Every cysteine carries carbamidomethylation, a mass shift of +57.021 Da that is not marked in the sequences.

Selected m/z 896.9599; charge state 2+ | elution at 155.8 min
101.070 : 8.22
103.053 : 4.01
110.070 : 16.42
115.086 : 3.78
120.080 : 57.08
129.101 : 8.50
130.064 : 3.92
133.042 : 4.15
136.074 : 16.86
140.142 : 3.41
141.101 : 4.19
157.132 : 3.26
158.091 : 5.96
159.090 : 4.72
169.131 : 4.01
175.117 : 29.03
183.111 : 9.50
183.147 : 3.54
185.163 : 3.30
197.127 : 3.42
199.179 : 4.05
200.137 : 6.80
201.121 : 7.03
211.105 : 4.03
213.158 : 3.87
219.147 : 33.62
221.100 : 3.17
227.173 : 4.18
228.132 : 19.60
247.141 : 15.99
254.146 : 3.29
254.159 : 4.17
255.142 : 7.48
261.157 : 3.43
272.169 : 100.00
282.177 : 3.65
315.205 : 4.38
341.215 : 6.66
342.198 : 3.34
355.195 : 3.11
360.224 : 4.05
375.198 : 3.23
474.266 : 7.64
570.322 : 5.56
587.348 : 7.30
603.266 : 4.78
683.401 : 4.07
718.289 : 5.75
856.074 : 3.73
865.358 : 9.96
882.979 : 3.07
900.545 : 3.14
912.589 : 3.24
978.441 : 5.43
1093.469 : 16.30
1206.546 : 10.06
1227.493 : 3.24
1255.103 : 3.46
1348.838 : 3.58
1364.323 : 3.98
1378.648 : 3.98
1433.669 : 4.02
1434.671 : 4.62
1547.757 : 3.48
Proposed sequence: FVLNLLDLFDSEDPR
Est. probability: 0.99
Modifications: none
Formula: C82H125N19O26
Calculated mass: 1791.9043 Da
Fragment assignments: 120.08 -> imm(F); 158.09 -> y1-NH3; 175.12 -> y1; 185.16 -> int. VL-CO; 199.18 -> int. LL-CO; 200.14 -> int. LN-CO; 213.16 -> int. VL; 219.15 -> a2; 227.17 -> int. LL; 228.13 -> int. LN; 247.14 -> b2; 254.16 -> y2-H2O; 255.14 -> y2-NH3; 261.16 -> int. LF; 272.17 -> y2; 341.22 -> int. LNL; 342.20 -> int. LLD; 360.22 -> b3; 474.27 -> b4; 570.32 -> b5-NH3; 587.35 -> b5; 603.27 -> y5; 683.40 -> b6-NH3; 718.29 -> y6; 865.36 -> y7; 978.44 -> y8; 1093.47 -> y9; 1206.55 -> y10; 1433.67 -> y12; 1434.67 -> y12 iso1

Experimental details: The biological source of the sample is Brugia malayi. Sample details: material: microfilariae; time: microfilariae; treatment: PNGase F deglycosylation in 18O water; extract: total tryptic peptides (no enrichment). Digestion protease: trypsin. Data were collected with HCD fragmentation on Q Exactive.